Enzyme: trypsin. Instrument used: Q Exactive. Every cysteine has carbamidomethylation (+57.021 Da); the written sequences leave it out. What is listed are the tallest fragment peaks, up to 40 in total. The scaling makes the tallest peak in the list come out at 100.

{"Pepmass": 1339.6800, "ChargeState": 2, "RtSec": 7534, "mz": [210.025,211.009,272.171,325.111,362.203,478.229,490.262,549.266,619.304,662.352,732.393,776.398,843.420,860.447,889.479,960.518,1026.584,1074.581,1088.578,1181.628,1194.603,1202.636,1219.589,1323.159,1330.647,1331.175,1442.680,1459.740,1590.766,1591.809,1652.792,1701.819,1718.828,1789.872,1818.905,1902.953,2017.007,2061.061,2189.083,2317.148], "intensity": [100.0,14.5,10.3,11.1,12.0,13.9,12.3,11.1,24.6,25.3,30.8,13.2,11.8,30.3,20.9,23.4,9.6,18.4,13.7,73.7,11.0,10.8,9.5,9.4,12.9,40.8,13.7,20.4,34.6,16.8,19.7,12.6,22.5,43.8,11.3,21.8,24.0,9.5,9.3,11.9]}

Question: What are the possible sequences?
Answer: YAKDALNLAQMQEQTLQLEQQSK (confidence 0.99)

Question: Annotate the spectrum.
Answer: {"362.203": "y3", "478.229": "b4", "490.262": "y4", "549.266": "b5", "619.304": "y5", "662.352": "b6", "732.393": "y6", "776.398": "b7", "843.420": "y7-NH3", "860.447": "y7", "889.479": "b8", "960.518": "b9", "1074.581": "y9", "1088.578": "b10", "1202.636": "y10", "1331.175": "prec-NH3²⁺", "1459.740": "y12", "1590.766": "y13", "1701.819": "y14-NH3", "1718.828": "y14", "1789.872": "y15", "1818.905": "b16", "1902.953": "y16", "2017.007": "y17", "2189.083": "b19", "2317.148": "b20"}

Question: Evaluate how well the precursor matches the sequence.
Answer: Calculated m/z 1339.6763 implies an error of +2.7 ppm.

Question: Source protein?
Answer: ATPase family AAA domain-containing protein 3A (ATAD3A, Q9NVI7, Homo sapiens), residues 70 to 92.